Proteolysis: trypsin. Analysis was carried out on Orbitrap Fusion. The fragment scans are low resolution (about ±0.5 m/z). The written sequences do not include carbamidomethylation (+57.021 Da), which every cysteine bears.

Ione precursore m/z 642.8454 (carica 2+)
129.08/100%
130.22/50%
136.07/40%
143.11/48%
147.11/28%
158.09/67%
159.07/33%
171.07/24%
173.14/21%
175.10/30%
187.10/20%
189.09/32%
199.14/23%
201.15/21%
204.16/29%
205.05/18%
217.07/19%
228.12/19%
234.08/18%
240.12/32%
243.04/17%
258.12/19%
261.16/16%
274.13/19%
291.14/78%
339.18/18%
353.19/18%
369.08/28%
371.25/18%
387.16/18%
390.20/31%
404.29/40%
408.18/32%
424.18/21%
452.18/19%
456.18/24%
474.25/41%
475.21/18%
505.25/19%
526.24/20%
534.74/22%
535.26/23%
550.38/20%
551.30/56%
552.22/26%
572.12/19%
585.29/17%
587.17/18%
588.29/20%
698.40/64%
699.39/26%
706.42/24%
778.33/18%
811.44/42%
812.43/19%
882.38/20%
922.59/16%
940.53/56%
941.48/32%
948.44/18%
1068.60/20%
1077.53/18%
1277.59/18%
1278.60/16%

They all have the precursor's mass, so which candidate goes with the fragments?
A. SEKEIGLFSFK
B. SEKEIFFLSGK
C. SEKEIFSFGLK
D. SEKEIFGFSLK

B
Matched fragment ions of the b and y series: 9 for A, 13 for B, 10 for C and 10 for D.

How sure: 0.99
Ion assignments:
- 129.08: y(1)-H2O
- 147.11: y(1)
- 187.10: y(2)-NH3
- 189.09: a(2)
- 199.14: b(2)-H2O
- 204.16: y(2)
- 217.07: b(2)
- 274.13: y(3)-NH3
- 291.14: y(3)
- 387.16: y(4)-NH3
- 404.29: y(4)
- 456.18: b(4)-H2O
- 474.25: b(4)
- 475.21: b(4) 13C
- 534.74: y(9)²⁺
- 551.30: y(5)
- 552.22: y(5) 13C
- 587.17: b(5)
- 698.40: y(6)
- 699.39: y(6) 13C
- 706.42: a(6)
- 811.44: y(7)
- 812.43: y(7) 13C
- 940.53: y(8)
- 941.48: y(8) 13C
- 1068.60: y(9)